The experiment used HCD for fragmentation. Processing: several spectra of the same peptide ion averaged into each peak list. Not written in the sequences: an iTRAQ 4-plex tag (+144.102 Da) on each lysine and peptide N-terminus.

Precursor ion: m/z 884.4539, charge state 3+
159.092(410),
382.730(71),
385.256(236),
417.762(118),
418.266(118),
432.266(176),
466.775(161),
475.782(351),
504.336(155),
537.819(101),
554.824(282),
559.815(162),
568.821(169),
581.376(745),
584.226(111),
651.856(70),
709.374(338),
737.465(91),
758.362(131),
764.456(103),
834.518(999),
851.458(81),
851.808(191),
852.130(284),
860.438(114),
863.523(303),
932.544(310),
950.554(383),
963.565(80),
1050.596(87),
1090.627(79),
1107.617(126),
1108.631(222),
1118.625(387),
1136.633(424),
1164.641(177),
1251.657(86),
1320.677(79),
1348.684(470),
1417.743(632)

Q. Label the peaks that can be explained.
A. [(385.256, "y3 +PLR"), (581.376, "y5 +PV"), (737.465, "y7 +GV"), (834.518, "y8 +P"), (417.762, "y8++"), (963.565, "y9 +E"), (1050.596, "y10 +S"), (1107.617, "y11 +G"), (1164.641, "y12 +G"), (1251.657, "y13 +S"), (758.362, "y15++ +PS(ph)"), (504.336, "b2 +SK"), (764.456, "b4 +PY"), (382.730, "b4++"), (863.523, "b5 +V"), (432.266, "b5++"), (950.554, "b6 +S"), (475.782, "b6++"), (1136.633, "b7 +W"), (568.821, "b7++"), (1320.677, "y14-H3PO4"), (1417.743, "y15-H3PO4"), (709.374, "y15-H3PO4++"), (932.544, "b6-H2O"), (466.775, "b6-H2O++"), (1118.625, "b7-H2O"), (559.815, "b7-H2O++"), (651.856, "b9-H3PO4++"), (860.438, "b14-H3PO4++"), (1108.631, "a7"), (159.092, "imm(W)"), (418.266, "y8++ isotope")]

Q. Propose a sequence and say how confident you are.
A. SKPYVSWPS(ph)SGGSEPGVPVPLR
ID confidence: 0.90
Runners-up: SKPYVSWPSS(ph)GGSEPGVPVPLR [0.05]
These differ only in where the modification sits.

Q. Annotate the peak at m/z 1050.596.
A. Peak m/z 1050.596 -> y10: the last 10 residues (SEPGVPVPLR), charge 1+.

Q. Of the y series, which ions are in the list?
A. y3, y5, y7, y8, y9, y10, y11, y12, y13 and y15.

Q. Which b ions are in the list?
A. b2, b4, b5, b6 and b7.

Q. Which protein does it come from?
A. Serine/threonine-protein kinase MRCK beta (Cdc42bpb, Q7TT50), residues 1637 to 1658.